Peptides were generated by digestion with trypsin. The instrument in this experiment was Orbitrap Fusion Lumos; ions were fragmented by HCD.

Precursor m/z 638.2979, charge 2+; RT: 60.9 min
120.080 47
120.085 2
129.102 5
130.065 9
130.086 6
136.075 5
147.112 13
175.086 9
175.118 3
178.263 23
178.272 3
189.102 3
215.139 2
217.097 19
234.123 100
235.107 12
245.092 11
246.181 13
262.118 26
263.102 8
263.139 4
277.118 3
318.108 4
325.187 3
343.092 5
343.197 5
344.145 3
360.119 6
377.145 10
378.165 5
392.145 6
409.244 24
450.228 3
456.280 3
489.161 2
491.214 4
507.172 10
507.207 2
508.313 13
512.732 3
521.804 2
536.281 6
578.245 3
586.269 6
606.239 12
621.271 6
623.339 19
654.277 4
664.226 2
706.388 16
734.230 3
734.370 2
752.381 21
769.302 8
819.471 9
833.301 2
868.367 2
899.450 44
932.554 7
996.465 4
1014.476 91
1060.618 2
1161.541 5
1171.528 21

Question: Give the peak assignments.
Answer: 120.080 is imm. F, 129.102 is y(1)-H2O, 130.086 is y(1)-NH3, 136.075 is imm. Y, 147.112 is y(1), 234.123 is a(2), 235.107 is internal-FD-CO, 245.092 is b(2)-NH3, 246.181 is y(2), 262.118 is b(2), 263.102 is internal-FD, 263.139 is internal-VY, 277.118 is internal-FE, 344.145 is internal-EDV, 360.119 is b(3)-NH3, 377.145 is b(3), 378.165 is internal-DVY, 392.145 is internal-DFE, 409.244 is y(3), 450.228 is y(7)^2, 491.214 is internal-FEDV, 507.172 is internal-DFED, 507.207 is internal-EDVY, 508.313 is y(4), 623.339 is y(5), 734.370 is y(6)-H2O, 752.381 is y(6), 899.450 is y(7), 996.465 is y(8)-H2O, 1014.476 is y(8), 1161.541 is y(9)

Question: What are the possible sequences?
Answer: NFDFEDVYVK [99%]
Probable second peptide in the scan: ITQLLGLPTYR/2 at m/z 637.88, with 175.118 is y(1), 215.139 is b(2), 343.197 is b(3), 456.280 is b(4), 536.281 is y(4), 706.388 is y(6), 819.471 is y(7), 932.554 is y(8), 1060.618 is y(9)